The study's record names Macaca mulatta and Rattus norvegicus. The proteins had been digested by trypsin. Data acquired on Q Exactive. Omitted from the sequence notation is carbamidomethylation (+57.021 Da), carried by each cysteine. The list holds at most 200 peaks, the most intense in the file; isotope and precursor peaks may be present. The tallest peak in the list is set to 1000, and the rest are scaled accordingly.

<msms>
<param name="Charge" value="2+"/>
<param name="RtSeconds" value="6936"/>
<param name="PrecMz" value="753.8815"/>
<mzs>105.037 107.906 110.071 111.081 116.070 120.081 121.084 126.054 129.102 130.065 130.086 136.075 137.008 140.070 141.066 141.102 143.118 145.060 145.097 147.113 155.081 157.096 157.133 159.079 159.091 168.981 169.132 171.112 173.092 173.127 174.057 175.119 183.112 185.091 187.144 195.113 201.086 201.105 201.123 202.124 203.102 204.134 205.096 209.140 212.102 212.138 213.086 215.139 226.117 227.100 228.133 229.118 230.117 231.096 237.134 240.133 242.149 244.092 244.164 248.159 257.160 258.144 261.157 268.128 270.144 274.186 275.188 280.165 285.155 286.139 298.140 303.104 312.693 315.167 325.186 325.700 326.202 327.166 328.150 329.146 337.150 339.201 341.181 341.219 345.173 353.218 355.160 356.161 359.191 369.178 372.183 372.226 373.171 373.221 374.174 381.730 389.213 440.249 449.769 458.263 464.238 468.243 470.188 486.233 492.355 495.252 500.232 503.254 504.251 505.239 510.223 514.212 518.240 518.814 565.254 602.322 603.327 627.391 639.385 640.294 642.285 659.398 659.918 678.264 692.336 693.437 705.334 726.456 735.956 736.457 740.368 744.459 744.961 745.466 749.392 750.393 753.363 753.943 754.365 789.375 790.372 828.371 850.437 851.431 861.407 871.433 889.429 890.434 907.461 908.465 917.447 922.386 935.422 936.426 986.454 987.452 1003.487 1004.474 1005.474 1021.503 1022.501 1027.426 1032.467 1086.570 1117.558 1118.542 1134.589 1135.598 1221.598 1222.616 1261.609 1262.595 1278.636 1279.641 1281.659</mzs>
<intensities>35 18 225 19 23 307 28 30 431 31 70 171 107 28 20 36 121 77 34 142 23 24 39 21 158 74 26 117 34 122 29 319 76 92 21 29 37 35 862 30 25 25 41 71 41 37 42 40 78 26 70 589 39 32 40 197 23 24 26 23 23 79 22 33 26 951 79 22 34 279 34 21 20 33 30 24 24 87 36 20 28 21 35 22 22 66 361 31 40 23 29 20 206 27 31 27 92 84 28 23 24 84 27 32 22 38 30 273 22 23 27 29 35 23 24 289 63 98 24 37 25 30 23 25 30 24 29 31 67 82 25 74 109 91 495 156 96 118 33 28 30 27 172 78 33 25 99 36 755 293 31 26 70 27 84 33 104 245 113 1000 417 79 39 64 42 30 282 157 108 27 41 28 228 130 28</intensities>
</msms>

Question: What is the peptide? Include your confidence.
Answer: DLGSLNGTFVNDVR - 99%

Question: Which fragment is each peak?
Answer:
ion	m/z
y9	1021.503
y2	274.186
a2	201.123
y8	907.461
b2	229.118
y6	749.392
y9 13C	1022.501
b4-H2O	355.160
y1	175.119
imm. F	120.081
y8 13C	908.465
y5	602.322
y10	1134.589
b3	286.139
y4	503.254
y9-NH3	1004.474
y12	1278.636
b4	373.171
y7	850.437
y10 13C	1135.598
y6 13C	750.393
y12 13C	1279.641
LG-CO internal	143.118
LG internal	171.112
y9-NH3 13C	1005.474
y9-H2O	1003.487
y3	389.213
b5-H2O	468.243
y2 13C	275.188
a3	258.144
GS internal	145.060
LN internal	228.133
y5 13C	603.327
y10-NH3	1117.558
y12-NH3	1261.609
b7-NH3	640.294
LNG internal	285.155
SLN internal	315.167
b3-H2O	268.128
y4-NH3	486.233
b4 13C	374.174
b4-H2O 13C	356.161
a2 13C	202.124
b11	1118.542
y3-NH3	372.183
imm. F 13C	121.084
y2-NH3	257.160
a4	345.173
VND internal	329.146

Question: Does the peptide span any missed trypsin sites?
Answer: Zero.

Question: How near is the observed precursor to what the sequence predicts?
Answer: Calculated m/z: 753.8810; error: +0.7 ppm.

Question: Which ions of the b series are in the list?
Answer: b2, b3, b4 and b11.